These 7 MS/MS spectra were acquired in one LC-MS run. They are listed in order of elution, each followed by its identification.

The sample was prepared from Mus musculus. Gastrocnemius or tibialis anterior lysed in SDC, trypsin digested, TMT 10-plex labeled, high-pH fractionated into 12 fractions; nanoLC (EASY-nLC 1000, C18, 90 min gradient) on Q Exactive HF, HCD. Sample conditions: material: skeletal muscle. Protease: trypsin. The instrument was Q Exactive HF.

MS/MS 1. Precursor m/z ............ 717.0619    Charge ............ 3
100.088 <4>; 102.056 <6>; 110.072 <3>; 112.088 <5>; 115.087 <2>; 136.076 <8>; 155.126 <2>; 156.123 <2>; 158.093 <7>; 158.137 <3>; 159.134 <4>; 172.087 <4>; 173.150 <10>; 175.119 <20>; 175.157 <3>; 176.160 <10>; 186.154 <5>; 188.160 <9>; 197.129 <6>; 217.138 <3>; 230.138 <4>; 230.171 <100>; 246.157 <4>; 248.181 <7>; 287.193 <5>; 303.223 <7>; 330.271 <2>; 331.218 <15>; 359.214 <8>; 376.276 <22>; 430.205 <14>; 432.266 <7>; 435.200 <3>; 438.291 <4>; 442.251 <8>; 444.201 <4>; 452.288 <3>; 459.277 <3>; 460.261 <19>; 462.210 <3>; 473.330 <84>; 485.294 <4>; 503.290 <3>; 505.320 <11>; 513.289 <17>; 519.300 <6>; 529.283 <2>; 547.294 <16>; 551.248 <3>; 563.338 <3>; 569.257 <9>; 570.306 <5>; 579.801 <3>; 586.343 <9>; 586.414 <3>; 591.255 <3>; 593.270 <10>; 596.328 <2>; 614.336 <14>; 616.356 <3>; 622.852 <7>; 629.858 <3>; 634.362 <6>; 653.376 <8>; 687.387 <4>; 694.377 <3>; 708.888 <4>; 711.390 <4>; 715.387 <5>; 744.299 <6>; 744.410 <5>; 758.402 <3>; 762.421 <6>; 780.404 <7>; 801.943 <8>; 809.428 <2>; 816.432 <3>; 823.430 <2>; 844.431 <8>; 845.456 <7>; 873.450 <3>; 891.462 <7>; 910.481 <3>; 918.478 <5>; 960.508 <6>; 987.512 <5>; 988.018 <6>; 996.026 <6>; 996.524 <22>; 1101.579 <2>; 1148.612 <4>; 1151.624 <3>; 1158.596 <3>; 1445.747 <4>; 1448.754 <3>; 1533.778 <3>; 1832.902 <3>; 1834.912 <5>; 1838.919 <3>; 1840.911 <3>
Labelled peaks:
- 376.276: y1
- 505.320: y2
- 634.362: y3
- 762.421: y4
- 891.462: y5
- 653.376: y7^2
- 801.943: y10^2
- 845.456: y11^2
- 331.218: b1
- 460.261: b2
- 547.294: b3
- 715.387: b5
- 844.431: b6
- 629.858: b8^2
- 694.377: b9^2
- 758.402: b10^2
- 616.356: y3-18
- 744.410: y4-18
- 873.450: y5-18
- 708.888: y8-18^2
- 442.251: b2-18
- 529.283: b3-18
- 303.223: a1
- 432.266: a2
- 519.300: a3
- 687.387: a5
- 816.432: a6
- 711.390: precursor-17^3
- 102.056: immonium E
- 230.171: whole tag
Assignment: (+229.16)-TESPAEGK(+229.16)EQEEK(+229.16) - very high
Stretches of unproven order: P4-A5, G7-K8

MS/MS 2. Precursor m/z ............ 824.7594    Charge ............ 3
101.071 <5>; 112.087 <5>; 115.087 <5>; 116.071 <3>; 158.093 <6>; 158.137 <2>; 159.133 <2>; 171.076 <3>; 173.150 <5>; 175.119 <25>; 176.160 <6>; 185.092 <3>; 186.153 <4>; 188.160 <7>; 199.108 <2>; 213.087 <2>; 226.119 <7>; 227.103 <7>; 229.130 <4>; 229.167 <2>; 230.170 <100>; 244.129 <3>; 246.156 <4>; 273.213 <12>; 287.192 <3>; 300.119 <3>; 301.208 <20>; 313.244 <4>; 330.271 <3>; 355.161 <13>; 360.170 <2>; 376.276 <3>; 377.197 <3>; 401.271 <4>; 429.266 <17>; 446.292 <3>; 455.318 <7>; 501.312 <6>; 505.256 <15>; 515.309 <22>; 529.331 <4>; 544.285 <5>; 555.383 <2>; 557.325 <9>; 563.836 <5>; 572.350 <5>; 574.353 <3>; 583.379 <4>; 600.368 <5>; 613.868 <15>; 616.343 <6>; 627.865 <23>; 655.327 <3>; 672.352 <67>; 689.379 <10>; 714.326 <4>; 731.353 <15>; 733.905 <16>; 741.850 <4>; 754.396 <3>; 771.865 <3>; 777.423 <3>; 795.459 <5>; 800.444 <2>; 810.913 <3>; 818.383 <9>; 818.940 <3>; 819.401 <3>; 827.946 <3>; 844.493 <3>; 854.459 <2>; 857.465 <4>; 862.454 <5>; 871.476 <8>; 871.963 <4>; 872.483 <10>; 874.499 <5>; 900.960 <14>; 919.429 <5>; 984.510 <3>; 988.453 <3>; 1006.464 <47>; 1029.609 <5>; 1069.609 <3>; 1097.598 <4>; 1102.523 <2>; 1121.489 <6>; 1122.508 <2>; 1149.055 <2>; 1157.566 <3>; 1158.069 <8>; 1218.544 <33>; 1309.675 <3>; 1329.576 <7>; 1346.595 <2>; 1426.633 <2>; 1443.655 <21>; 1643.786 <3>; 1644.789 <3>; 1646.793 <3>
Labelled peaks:
- 175.119: y1
- 246.156: y2
- 377.197: y3
- 505.256: y4
- 731.353: y6
- 818.383: y7
- 919.429: y8
- 1006.464: y9
- 1121.489: y10
- 1218.544: y11
- 1346.595: y12
- 1443.655: y13
- 900.960: y14^2
- 301.208: b1
- 429.266: b2
- 557.325: b3
- 672.352: b4
- 1029.609: b5
- 515.309: b5^2
- 563.836: b6^2
- 627.865: b7^2
- 733.905: b9^2
- 777.423: b10^2
- 827.946: b11^2
- 984.510: b14^2
- 158.093: y1-17
- 229.130: y2-17
- 360.170: y3-17
- 714.326: y6-17
- 988.453: y9-18
- 1329.576: y12-17
- 1426.633: y13-17
- 655.327: b4-17
- 818.940: b11-18^2
- 862.454: b12-18^2
- 273.213: a1
- 401.271: a2
- 529.331: a3
- 185.092: internal SP
- 199.108: internal PE-28
- 213.087: internal PD
- 226.119: internal PQ
- 227.103: internal PE
- 300.119: internal PDS
- 355.161: internal PEQ
- 455.318: internal K(+229.16)P
- 583.379: internal K(+229.16)PQ
- 101.071: immonium Q
- 112.087: immonium R-17
- 230.170: whole tag
Assignment: (+229.16)-AQQDK(+229.16)PQPDSTSPEQMAR - very high
Stretches of unproven order: P13-E14

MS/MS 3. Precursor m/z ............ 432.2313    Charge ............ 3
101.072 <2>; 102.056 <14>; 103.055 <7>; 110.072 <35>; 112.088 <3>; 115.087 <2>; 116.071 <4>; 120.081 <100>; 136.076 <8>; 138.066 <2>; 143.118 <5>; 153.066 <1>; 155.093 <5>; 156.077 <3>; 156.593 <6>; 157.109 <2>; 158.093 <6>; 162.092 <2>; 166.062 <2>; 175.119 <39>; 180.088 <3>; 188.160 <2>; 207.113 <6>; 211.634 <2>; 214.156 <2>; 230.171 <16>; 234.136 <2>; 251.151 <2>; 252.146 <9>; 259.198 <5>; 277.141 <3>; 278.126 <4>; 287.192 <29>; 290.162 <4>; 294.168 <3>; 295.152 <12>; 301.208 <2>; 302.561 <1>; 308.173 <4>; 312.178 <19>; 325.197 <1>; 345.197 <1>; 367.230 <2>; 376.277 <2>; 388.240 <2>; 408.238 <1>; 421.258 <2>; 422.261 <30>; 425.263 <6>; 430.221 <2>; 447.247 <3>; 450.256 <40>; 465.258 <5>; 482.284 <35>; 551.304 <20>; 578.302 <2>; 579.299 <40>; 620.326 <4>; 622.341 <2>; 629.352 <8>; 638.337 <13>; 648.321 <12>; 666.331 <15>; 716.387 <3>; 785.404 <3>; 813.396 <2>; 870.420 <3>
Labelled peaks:
- 175.119: y1
- 312.178: y2
- 156.593: y2^2
- 425.263: y3
- 482.284: y4
- 629.352: y5
- 716.387: y6
- 287.192: b1
- 450.256: b2
- 579.299: b3
- 666.331: b4
- 813.396: b5
- 870.420: b6
- 157.109: y1-18
- 158.093: y1-17
- 294.168: y2-18
- 295.152: y2-17
- 408.238: y3-17
- 465.258: y4-17
- 648.321: b4-18
- 259.198: a1
- 422.261: a2
- 551.304: a3
- 638.337: a4
- 785.404: a5
- 251.151: internal IH
- 308.173: internal GIH
- 102.056: immonium E
- 110.072: immonium H
- 112.088: immonium R-17
- 120.081: immonium F
- 136.076: immonium Y
- 230.171: whole tag
Assignment: (+229.16)-GYESFGIHR - very high
Stretches of unproven order: none

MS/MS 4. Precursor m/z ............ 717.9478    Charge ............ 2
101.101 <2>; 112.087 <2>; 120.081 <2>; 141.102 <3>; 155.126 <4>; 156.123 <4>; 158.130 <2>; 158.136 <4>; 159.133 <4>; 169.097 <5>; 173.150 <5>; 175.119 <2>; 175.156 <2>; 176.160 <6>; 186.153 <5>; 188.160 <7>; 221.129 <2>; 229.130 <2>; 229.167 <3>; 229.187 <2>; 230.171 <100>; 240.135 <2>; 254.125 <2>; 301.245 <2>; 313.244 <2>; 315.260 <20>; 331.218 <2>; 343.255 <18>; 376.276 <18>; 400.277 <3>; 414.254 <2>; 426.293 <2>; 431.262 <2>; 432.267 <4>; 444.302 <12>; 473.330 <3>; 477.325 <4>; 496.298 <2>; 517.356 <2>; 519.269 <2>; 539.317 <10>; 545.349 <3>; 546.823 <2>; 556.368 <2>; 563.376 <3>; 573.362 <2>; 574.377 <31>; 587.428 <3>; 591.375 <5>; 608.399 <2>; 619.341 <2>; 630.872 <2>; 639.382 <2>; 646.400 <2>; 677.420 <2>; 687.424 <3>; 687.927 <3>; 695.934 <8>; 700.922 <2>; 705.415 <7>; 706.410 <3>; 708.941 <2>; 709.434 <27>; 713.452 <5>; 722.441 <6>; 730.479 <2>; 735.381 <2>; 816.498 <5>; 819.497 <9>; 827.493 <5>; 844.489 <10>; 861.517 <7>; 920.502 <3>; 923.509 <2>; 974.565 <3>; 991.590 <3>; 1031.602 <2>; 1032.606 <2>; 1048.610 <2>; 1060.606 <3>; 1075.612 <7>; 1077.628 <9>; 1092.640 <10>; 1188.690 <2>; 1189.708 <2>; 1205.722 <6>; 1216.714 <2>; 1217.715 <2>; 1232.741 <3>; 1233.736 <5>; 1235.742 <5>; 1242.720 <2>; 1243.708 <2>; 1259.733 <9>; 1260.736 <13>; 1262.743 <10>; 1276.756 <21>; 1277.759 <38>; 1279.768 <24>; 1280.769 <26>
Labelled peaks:
- 376.276: y1
- 477.325: y2
- 574.377: y3
- 730.479: y4
- 991.590: y6
- 496.298: y6^2
- 1092.640: y7
- 546.823: y7^2
- 343.255: b1
- 444.302: b2
- 591.375: b3
- 705.415: b4
- 861.517: b5
- 431.262: b5^2
- 556.368: y3-18
- 713.452: y4-17
- 827.493: y5-17
- 414.254: y5-17^2
- 974.565: y6-17
- 1075.612: y7-17
- 426.293: b2-18
- 573.362: b3-18
- 844.489: b5-17
- 315.260: a1
- 563.376: a3
- 677.420: a4
- 708.941: precursor-18^2
- 709.434: precursor-17^2
- 519.269: internal TFNR
- 112.087: immonium R-17
- 120.081: immonium F
- 230.171: whole tag
Assignment: (+229.16)-ITFNRPTK(+229.16) - very high
Stretches of unproven order: none

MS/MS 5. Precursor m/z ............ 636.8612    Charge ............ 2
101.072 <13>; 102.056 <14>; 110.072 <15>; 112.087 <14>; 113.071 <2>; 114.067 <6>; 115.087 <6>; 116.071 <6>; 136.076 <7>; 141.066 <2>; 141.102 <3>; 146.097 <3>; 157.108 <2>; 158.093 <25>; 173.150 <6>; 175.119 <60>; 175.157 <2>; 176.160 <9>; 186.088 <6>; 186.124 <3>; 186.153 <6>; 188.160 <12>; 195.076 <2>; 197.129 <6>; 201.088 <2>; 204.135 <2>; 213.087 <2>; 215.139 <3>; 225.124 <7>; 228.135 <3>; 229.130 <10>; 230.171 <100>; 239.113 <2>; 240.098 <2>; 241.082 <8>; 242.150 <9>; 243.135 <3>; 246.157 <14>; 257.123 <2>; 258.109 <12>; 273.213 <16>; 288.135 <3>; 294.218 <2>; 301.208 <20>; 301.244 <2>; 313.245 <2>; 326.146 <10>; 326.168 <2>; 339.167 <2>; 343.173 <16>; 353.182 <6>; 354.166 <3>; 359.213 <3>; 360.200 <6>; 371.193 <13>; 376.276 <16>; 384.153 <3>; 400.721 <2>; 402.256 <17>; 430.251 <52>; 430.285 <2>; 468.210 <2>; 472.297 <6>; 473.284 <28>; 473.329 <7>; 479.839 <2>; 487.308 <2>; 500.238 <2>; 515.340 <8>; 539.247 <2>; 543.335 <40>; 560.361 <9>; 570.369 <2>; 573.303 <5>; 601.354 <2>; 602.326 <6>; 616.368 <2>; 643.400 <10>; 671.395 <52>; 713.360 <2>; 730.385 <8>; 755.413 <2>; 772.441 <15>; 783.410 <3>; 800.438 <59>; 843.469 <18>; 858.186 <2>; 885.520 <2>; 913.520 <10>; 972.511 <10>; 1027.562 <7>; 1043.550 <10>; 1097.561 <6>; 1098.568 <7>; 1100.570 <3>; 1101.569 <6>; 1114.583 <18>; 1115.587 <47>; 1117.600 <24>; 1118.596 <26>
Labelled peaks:
- 175.119: y1
- 246.157: y2
- 360.200: y3
- 473.284: y4
- 602.326: y5
- 730.385: y6
- 843.469: y7
- 972.511: y8
- 301.208: b1
- 430.251: b2
- 543.335: b3
- 671.395: b4
- 800.438: b5
- 913.520: b6
- 1027.562: b7
- 157.108: y1-18
- 158.093: y1-17
- 229.130: y2-17
- 343.173: y3-17
- 713.360: y6-17
- 783.410: b5-17
- 273.213: a1
- 402.256: a2
- 515.340: a3
- 643.400: a4
- 772.441: a5
- 885.520: a6
- 186.088: internal NA
- 215.139: internal EL-28
- 225.124: internal EL-18
- 228.135: internal LN
- 240.098: internal QE-18
- 242.150: internal LQ
- 243.135: internal EL
- 258.109: internal QE
- 353.182: internal ELQ-18
- 371.193: internal ELQ
- 500.238: internal ELQE
- 101.072: immonium Q
- 102.056: immonium E
- 112.087: immonium R-17
- 230.171: whole tag
Assignment: (+229.16)-AELQELNAR - very high
Stretches of unproven order: none

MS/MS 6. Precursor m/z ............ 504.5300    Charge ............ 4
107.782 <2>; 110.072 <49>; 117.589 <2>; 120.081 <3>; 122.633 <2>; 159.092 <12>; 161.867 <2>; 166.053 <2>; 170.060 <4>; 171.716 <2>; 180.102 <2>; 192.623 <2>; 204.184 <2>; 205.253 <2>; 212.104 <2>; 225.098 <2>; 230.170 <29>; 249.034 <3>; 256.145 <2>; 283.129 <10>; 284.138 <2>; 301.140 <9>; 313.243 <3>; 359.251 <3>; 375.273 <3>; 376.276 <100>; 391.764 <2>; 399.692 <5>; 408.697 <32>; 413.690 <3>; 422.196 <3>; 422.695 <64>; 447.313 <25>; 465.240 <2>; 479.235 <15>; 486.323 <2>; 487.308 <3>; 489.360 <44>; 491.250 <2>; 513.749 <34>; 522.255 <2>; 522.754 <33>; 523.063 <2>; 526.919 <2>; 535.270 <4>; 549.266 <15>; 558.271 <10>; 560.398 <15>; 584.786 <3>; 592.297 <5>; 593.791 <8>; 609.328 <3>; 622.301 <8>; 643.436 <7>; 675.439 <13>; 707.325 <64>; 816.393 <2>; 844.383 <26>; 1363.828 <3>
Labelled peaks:
- 376.276: y1
- 489.360: y2
- 675.439: y3
- 491.250: b2
- 592.297: b3
- 707.325: b4
- 844.383: b5
- 422.695: b5^2
- 479.235: b6^2
- 522.754: b7^2
- 558.271: b8^2
- 593.791: b9^2
- 622.301: b10^2
- 359.251: y1-17
- 413.690: b5-18^2
- 513.749: b7-18^2
- 549.266: b8-18^2
- 584.786: b9-18^2
- 816.393: a5
- 256.145: internal PW-28
- 284.138: internal PW
- 110.072: immonium H
- 159.092: immonium W
- 230.170: whole tag
Assignment: (+229.16)-C(+57.02)TTDHISAAGPWLK(+229.16) - high
Stretches of unproven order: C1-T2

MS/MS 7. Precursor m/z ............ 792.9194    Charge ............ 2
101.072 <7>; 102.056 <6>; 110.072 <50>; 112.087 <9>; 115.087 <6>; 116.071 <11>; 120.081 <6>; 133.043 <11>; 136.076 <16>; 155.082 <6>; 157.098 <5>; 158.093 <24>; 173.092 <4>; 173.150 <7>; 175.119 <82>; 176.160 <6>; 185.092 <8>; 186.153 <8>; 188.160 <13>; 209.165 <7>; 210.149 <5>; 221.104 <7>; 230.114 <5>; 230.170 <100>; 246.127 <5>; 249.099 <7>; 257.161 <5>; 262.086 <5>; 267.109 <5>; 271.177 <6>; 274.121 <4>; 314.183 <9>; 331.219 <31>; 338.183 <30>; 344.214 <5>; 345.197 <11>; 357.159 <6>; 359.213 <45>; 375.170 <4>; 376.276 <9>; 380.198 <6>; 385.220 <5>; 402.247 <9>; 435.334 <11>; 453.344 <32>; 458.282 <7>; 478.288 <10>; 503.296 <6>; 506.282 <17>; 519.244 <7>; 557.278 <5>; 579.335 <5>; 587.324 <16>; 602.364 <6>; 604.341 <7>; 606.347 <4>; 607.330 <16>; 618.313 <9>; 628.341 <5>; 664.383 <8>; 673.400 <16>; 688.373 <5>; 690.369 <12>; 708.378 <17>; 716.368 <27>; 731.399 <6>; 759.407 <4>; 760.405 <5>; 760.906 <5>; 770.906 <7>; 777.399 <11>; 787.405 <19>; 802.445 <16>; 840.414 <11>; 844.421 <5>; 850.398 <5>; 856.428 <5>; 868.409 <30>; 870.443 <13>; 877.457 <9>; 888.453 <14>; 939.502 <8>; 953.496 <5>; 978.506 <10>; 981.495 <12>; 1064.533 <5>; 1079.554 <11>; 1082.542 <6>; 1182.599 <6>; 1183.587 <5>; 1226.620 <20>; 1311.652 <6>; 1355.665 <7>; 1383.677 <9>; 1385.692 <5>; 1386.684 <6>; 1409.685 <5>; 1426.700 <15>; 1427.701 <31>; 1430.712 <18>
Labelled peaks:
- 175.119: y1
- 402.247: y4
- 503.296: y5
- 604.341: y6
- 877.457: y8
- 978.506: y9
- 1079.554: y10
- 1226.620: y11
- 359.213: b1
- 506.282: b2
- 607.330: b3
- 708.378: b4
- 868.409: b5
- 981.495: b6
- 1082.542: b7
- 1183.587: b8
- 1311.652: b10
- 158.093: y1-17
- 257.161: y2-17
- 314.183: y3-17
- 385.220: y4-17
- 690.369: b4-18
- 850.398: b5-18
- 1064.533: b7-18
- 331.219: a1
- 478.288: a2
- 579.335: a3
- 840.414: a5
- 953.496: a6
- 230.114: internal TAG
- 357.159: internal TC(+57.02)L-18
- 375.170: internal TC(+57.02)L
- 102.056: immonium E
- 112.087: immonium R-17
- 120.081: immonium F
- 133.043: immonium C(cam)
- 230.170: whole tag
Assignment: (+229.16)-EFTTC(+57.02)LTTAGVR - very high
Stretches of unproven order: A9-G10